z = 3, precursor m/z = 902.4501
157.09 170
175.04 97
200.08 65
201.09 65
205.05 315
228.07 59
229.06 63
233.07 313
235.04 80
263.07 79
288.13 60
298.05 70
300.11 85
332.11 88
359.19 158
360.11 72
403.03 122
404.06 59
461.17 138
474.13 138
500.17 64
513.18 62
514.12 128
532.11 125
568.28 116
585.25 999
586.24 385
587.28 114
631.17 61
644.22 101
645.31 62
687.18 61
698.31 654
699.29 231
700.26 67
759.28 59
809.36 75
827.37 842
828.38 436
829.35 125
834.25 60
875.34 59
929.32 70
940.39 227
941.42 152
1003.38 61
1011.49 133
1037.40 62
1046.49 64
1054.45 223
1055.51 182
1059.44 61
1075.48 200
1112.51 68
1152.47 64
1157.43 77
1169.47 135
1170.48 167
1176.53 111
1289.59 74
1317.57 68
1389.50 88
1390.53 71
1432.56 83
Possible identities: {"TMVEAVKDETGLDFDNLELPEAIR": "99%"}
Modified residues: none | Formula: C117H189N29O42S | Monoisotopic mass: 2704.3266 Da | Error: +0.7 ppm | Backbone bonds with an ion: 16 of 23 | Protein match: Lysine--tRNA ligase (lysS, Q112I8) | Protein positions: 343-366 | Organism: Trichodesmium erythraeum
Peak annotations: 585.25 y5; 827.37 y7; 698.31 y6; 828.38 y7 13C; 586.24 y5 13C; 205.05 a2; 233.07 b2; 699.29 y6 13C; 940.39 y8 or b17²⁺; 1054.45 y9; 1055.51 y9 13C; 157.09 y1-H2O; 359.19 y3; 461.17 b4; 1169.47 y10; 514.12 b5-H2O; 532.11 b5; 568.28 y5-NH3; 175.04 y1; 332.11 b3; 1389.50 b13; 809.36 y7-H2O; 1390.53 b13 13C; 1152.47 y10-NH3; 1003.38 b9; 631.17 b6; 288.13 y2; 759.28 b7

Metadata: The material is from Trichodesmium erythraeum IMS101. Experimental condition: strain: IMS101. Peptides were generated by digestion with trypsin. Instrument: Orbitrap Fusion. Fragment m/z values are accurate only to about 0.5.